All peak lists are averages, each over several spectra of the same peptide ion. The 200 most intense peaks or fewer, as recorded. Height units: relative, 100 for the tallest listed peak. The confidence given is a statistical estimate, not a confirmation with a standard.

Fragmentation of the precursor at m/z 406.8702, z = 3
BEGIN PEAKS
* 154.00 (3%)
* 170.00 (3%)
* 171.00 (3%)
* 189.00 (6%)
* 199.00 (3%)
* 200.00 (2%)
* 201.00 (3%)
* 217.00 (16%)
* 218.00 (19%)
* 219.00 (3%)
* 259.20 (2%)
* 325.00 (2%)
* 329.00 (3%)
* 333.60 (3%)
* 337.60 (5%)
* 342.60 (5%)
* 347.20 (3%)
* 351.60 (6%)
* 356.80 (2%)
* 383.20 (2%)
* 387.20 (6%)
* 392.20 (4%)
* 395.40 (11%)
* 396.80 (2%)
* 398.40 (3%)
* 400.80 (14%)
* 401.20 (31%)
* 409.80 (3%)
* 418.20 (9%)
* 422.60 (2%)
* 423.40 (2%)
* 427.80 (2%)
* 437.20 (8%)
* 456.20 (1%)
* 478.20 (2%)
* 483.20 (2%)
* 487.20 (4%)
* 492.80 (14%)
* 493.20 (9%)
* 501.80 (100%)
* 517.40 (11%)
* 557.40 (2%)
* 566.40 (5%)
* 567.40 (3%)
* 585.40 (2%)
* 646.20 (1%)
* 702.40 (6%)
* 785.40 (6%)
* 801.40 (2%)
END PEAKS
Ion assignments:
y2 +AK	218.00
y3 +E	347.20
y4 +A	418.20
y5 +V	517.40
y6 +E	646.20
y9++ +ERA	501.80
y10++ +E	566.40
b2 +SE	217.00
b6	702.40
b6++	351.60
b7 +V	801.40
b2-H2O	199.00
a2	189.00
y8++ or b8++	437.20
Likeliest peptide: SEERAEVAEAK
Match probability: 0.99
Other contenders: none
Modified residues: none
Molecular formula: C49H83N15O21
Explained intensity: 54%
Cleavages seen: 7 of 10
Order not shown by the fragments: E3-A5, A10-K11

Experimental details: Taxon: Danio rerio. Fragmentation was done with CID. Fragment masses are of low resolution, good to about 0.5 m/z.